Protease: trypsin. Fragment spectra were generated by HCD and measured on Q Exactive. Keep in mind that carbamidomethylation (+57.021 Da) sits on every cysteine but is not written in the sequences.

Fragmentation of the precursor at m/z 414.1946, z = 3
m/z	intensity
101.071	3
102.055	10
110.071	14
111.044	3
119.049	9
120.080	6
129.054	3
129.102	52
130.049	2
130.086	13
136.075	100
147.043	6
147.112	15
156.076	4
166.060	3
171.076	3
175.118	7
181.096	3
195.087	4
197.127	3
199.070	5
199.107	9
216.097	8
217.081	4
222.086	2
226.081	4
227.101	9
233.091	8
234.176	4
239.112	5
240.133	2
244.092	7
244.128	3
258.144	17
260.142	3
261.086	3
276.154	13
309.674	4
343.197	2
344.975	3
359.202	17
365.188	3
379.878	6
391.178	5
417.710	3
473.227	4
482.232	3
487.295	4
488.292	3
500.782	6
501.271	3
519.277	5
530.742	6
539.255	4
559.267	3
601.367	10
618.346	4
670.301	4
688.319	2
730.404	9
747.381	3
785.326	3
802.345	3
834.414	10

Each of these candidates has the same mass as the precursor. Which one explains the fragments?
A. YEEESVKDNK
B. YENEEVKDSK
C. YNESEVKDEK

Candidate C. How many b and y ions match? 2 for A, 4 for B and 12 for C.

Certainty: 99%
Fragment annotation: 102.055 -> Imm-E; 129.102 -> y1-H2O; 130.086 -> y1-NH3; 136.075 -> Imm-Y; 147.112 -> y1; 199.070 -> internal ES-H2O; 216.097 -> internal NE-CO; 217.081 -> internal ES; 226.081 -> internal NE-H2O; 244.092 -> internal NE; 244.128 -> internal KD; 258.144 -> y2-H2O; 260.142 -> y4++; 261.086 -> b2-NH3; 276.154 -> y2; 309.674 -> y5++; 343.197 -> internal VKD; 365.188 -> y6-H2O++; 391.178 -> y3; 417.710 -> y7++; 473.227 -> y8-H2O++; 482.232 -> y8++; 501.271 -> y4-H2O; 519.277 -> y4; 530.742 -> y9-NH3++; 539.255 -> y9++; 618.346 -> y5; 747.381 -> y6; 834.414 -> y7